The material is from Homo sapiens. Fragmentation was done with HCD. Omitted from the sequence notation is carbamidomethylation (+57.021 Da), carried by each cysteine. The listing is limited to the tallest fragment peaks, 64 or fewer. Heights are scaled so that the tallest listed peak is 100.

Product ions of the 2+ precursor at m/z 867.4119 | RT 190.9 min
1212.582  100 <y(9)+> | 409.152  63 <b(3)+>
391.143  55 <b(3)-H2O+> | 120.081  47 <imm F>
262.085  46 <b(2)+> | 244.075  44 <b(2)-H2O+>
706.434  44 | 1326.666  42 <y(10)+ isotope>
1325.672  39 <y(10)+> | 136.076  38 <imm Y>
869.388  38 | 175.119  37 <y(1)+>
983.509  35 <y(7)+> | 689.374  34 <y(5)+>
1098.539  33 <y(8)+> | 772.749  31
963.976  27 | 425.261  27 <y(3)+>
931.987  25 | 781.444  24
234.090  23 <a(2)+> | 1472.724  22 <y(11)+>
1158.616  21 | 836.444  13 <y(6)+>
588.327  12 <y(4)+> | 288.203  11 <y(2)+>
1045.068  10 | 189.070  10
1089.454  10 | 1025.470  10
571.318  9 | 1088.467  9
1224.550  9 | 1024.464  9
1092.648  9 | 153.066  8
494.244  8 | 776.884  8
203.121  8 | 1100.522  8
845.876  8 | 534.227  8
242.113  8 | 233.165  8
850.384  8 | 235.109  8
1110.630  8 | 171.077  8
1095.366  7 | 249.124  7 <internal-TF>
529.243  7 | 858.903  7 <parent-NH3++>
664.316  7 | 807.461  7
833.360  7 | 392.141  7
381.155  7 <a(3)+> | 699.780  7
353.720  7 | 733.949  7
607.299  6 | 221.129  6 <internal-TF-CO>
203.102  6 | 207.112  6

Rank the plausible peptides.
CTFINDFFTYHIR [99%]

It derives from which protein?
Protein-arginine deiminase type-4 (PADI4, Q9UM07), residues 627 to 639.